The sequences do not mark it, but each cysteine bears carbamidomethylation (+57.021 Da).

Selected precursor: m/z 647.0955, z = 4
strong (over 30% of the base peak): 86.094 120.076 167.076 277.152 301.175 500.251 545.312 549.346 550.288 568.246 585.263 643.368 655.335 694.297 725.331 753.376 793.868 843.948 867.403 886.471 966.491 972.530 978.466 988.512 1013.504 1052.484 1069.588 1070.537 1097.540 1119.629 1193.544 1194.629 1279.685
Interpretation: STVTIGLVQALTAHLNVNSFACLR
Conf.: 0.60
Ions assigned:
* 966.491 = y8
* 753.376 = y6
* 843.948 = y15^2
* 1069.588 = b21^2

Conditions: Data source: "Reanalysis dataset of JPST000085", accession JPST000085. Sample organism: Homo sapiens. Experimental condition: strain: 585A1 induced pluripotent stem cell line; material: cells. The digest was prepared with trypsin. The instrument used was TripleTOF 5600.